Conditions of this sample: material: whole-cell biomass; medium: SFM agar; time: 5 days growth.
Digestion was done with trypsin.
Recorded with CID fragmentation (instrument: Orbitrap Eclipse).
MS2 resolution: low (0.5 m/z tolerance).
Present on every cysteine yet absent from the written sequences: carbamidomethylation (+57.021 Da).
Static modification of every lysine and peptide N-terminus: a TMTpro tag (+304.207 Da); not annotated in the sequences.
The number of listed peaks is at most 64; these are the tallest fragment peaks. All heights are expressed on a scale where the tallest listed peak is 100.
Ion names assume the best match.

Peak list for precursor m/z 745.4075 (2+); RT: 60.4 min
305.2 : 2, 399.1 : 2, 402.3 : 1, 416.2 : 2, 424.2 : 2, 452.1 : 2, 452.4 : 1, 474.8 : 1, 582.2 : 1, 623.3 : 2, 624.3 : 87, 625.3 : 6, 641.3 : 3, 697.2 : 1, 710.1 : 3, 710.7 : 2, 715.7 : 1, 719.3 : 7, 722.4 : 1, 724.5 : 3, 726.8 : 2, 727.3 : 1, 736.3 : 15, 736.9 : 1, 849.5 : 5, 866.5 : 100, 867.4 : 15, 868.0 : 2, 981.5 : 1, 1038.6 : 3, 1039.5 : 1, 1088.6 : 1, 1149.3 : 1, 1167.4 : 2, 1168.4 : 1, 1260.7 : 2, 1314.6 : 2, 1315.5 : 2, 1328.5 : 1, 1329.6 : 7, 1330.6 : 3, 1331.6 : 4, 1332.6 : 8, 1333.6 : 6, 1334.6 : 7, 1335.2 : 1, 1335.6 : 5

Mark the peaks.
866.5 [y9], 624.3 [b3], 736.3 [precursor-H2O^2], 867.4 [y9 isotope], 625.3 [b3 isotope], 641.3 [y7], 1038.6 [y11], 623.3 [y7-H2O], 1039.5 [y11 isotope], 402.3 [y4]

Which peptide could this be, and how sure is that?
FGDPQPAAGLGR
Confidence in the match: 0.99